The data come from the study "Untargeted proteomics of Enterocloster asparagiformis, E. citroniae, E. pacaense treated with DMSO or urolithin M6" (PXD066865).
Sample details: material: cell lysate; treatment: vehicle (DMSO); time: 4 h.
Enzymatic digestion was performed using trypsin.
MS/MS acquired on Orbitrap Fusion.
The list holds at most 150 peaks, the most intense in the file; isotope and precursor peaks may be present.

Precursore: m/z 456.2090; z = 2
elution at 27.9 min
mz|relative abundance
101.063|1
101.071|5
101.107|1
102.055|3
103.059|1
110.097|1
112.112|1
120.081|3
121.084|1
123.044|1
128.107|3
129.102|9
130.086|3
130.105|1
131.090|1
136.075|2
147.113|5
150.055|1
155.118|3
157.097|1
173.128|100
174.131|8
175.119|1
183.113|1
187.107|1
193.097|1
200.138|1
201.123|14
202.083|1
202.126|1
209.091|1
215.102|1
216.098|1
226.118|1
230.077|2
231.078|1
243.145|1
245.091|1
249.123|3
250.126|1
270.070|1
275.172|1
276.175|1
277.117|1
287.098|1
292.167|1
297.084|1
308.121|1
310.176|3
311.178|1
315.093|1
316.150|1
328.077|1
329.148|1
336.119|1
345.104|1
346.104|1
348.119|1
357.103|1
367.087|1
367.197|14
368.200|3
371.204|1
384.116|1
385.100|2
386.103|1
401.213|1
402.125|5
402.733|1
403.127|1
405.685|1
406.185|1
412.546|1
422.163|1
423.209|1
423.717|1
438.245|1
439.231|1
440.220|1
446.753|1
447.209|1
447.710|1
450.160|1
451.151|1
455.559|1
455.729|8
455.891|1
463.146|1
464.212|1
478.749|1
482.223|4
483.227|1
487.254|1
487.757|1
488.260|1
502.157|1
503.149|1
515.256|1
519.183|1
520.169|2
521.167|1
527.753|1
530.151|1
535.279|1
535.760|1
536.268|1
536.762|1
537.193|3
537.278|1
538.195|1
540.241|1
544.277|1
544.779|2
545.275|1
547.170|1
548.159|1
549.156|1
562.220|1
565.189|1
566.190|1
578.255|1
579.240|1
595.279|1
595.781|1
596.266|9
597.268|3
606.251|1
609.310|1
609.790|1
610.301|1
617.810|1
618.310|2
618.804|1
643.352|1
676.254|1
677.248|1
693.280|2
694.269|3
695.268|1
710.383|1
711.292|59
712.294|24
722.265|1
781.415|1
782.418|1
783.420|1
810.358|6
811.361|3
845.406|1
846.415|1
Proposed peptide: TVDNDGYK
Probability: 99%
Calculated mass: 910.4032 Da
Intensity explained: 78%
Backbone bonds with an ion: 7 of 7
Source protein: Large ribosomal subunit protein uL3 (rplC, C0CVI6)
Taxon: [Clostridium] asparagiforme
Neutral mass: 910.403 Da
Peaks accounted for:
mz,ion
147.113,y1
310.176,y2
367.197,y3
482.223,y4
596.266,y5
711.292,y6
810.358,y7
405.685,y7^2+
201.123,b2
316.150,b3
129.102,y1-H2O
130.086,y1-NH3
292.167,y2-H2O
464.212,y4-H2O
578.255,y5-H2O
579.240,y5-NH3
693.280,y6-H2O
694.269,y6-NH3
183.113,b2-H2O
173.128,a2
187.107,internal VD-CO
202.083,internal DN-CO
215.102,internal VD
230.077,internal DN
287.098,internal NDG
329.148,internal VDN
336.119,internal DGY
345.104,internal DND
402.125,internal DNDG
450.160,internal NDGY
101.107,imm. K
136.075,imm. Y
130.105,y1-H2O isotope
131.090,y1-NH3 isotope
174.131,a2 isotope
202.126,b2 isotope
231.078,internal DN isotope
311.178,y2 isotope
346.104,internal DND isotope
368.200,y3 isotope
403.127,internal DNDG isotope
406.185,y7^2+ isotope
483.227,y4 isotope
597.268,y5 isotope
695.268,y6-NH3 isotope
712.294,y6 isotope
811.361,y7 isotope